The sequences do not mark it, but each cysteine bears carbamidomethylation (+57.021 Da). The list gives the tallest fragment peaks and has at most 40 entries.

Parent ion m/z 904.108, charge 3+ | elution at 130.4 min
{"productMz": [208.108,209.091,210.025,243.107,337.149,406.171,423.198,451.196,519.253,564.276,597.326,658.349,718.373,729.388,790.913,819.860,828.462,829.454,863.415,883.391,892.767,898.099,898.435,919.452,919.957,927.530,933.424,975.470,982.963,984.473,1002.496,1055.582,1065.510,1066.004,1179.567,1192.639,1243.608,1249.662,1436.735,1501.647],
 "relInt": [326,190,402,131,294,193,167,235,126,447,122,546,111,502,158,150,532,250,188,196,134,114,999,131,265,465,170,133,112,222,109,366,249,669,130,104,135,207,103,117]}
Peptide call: QPQNLYELCEWGHQVVAPASIDR
Match confidence: 0.90
Formula: C119H180N34O37S
Matched intensity: 70%
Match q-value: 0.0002
Order taken from the database: Q1-L5, Y6-E7, L8-E10, P18-R23
Peaks accounted for:
| m/z | ion |
|---|---|
| 208.108 | b2-H2O |
| 209.091 | b2-NH3 |
| 243.107 | internal QN |
| 337.149 | b3-NH3 |
| 451.196 | b4-NH3 |
| 519.253 | internal QNLY |
| 564.276 | b5-NH3 |
| 658.349 | y6 |
| 718.373 | y13^2+ |
| 729.388 | y7 |
| 819.860 | b13-NH3^2+ |
| 828.462 | y8 |
| 883.391 | b14-H2O^2+ |
| 898.099 | prec-H2O^3+ |
| 898.435 | prec-NH3^3+ |
| 919.452 | y16^2+ |
| 919.957 | y16^2+ iso1 |
| 927.530 | y9 |
| 933.424 | b15-NH3^2+ |
| 975.470 | y17-NH3^2+ |
| 1055.582 | y10 |
| 1065.510 | y18^2+ |
| 1192.639 | y11 |
| 1249.662 | y12 |
| 1501.647 | b12-NH3 |

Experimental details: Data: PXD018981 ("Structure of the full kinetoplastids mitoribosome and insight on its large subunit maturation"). The study covers Leishmania tarentolae and Trypanosoma cruzi cruzi. Digestion of the proteins employed trypsin. Data were collected on Q Exactive.